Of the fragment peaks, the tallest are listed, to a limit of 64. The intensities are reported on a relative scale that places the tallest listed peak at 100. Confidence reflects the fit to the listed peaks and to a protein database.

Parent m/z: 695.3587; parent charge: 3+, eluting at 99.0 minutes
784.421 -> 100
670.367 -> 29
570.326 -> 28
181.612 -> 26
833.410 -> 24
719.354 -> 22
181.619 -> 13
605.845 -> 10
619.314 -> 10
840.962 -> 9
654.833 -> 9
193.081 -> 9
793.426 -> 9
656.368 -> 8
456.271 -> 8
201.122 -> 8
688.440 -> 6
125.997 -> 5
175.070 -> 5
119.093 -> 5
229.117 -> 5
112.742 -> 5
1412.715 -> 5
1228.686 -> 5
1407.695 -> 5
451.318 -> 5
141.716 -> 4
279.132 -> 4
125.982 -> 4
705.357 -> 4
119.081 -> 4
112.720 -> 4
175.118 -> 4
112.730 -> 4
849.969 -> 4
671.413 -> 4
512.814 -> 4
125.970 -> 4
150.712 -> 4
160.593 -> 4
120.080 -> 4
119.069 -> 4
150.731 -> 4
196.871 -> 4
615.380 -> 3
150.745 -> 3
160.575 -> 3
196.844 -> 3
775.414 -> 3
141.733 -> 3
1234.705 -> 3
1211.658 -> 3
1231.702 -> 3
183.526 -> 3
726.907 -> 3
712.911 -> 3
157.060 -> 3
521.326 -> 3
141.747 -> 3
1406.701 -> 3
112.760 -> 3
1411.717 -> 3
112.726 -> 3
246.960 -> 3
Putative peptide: [+304.2071]-GGLRPGS[+79.9663]LDAEIDLLSS
Certainty: moderate, 75%
Alternative assignments: [+304.2071]-GLGRPGS[+79.9663]LDAEIDLLSS [very low, 25%]
Precursor neutral mass: 2083.054 Da
Matched peaks, taking the likeliest candidate: 175.070 y2-H2O, 193.081 y2, 201.122 LS internal, 229.117 LD internal, 456.271 b7-H3PO4++, 512.814 b8-H3PO4++, 570.326 b9-H3PO4++, 605.845 b10-H3PO4++, 619.314 b9++, 654.833 b10++, 670.367 b11-H3PO4++, 671.413 b4-NH3, 688.440 b4, 719.354 b11++, 726.907 b12-H3PO4++, 784.421 b13-H3PO4++, 833.410 b13++, 840.962 b14-H3PO4++

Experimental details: Organism of origin: Homo sapiens. The study asks how inhibition of Aurora kinase B with barasertib changes protein phosphorylation in wild-type and Cdh1 mutant RPE1 cells. Conditions were multiplexed with TMT16 labelling, and phosphopeptides were enriched and analysed; both runs hold the pooled labelled mix. Sample details: strain: RPE1; material: cells; tmt mix: wild type and Cdh1 mutant, barasertib and untreated. The protein sample was treated with trypsin for digestion. For these measurements the instrument was Orbitrap Eclipse and fragmentation was done by HCD.